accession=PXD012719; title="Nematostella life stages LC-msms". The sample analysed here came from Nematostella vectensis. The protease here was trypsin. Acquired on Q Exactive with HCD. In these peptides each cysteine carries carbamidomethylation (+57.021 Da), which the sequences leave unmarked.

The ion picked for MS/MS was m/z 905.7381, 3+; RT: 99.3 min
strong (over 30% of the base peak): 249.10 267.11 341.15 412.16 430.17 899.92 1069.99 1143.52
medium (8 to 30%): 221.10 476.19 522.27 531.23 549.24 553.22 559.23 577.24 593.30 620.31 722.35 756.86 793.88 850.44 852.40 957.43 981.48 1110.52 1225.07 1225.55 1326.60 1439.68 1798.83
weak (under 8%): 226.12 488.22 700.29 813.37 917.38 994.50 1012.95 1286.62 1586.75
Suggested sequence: EHYFPQDPDFITDEMKEAPSYR [very strong]
Chemical formula: C122H171N29O40S
Precursor mass error: -1.3 ppm
Share of listed intensity explained: 89%
Cleavages seen: 15 of 21
From protein: Uncharacterized protein (NEMVEDRAFT_v1g60452, A7T4G1)
Position in protein: 30-51
Organism: Nematostella vectensis
Stretches of unproven order: E1-H2, P5-Q6, P8-D9, P19-R22
Peak annotations: b3 at 430.17, y18++ at 1069.99, b2 at 267.11, b2-H2O at 249.10, y15++ at 899.92, b3-H2O at 412.16, y19++ at 1143.52, int. PQD at 341.15, y4 at 522.27, y5 at 593.30, y11 at 1326.60, y10 at 1225.55, b4 at 577.24, y6 at 722.35, y15 at 1798.83, y9 at 1110.52, b4-H2O at 559.23, y20++ at 1225.07, y7 at 850.44, y16++ at 957.43, a4 at 549.24, y13++ at 793.88, y8 at 981.48, int. PQDPD at 553.22, y12 at 1439.68, int. PQ at 226.12, y13 at 1586.75, int. FPQD at 488.22, int. PQDPDF at 700.29, b7 at 917.38, y17-NH3++ at 1012.95